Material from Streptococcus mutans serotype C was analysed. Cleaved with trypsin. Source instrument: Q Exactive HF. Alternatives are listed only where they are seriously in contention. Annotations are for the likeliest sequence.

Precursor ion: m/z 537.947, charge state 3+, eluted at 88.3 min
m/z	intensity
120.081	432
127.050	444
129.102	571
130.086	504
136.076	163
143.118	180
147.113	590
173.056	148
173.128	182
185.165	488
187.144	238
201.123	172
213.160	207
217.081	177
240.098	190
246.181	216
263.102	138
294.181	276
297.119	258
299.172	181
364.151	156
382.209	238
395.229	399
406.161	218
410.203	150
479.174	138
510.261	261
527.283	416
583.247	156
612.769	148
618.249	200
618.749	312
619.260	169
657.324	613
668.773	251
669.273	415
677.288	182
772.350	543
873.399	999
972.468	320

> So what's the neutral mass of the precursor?
In daltons, 1610.819, from (m/z − 1.00728) × 3.

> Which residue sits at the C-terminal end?
K = lysine.

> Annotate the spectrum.
y1 (147.11), y2 (294.18), y3 (395.23), y4 (510.26), y5 (657.32), y6 (772.35), y7 (873.40), y8 (972.47), b2 (213.16), b5 (527.28), y1-18 (129.10), y1-17 (130.09), a2 (185.17), internal VT-28 (173.13), internal VT (201.12), internal TD (217.08), internal DF (263.10), internal QGI (299.17), internal TDF (364.15), internal TDFD (479.17), imm(F) (120.08)

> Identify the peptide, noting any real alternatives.
LVEQGIVTDFDTFK
Certainty: very high, 99%
Alternatives: none close

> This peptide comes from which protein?
IIABC fructose/xylitol-PTS (fxpC, Q8KWT9), residues 32 to 45 (shared; other genes: 1).

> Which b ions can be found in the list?
b2 and b5.

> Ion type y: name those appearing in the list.
y1, y2, y3, y4, y5, y6, y7 and y8.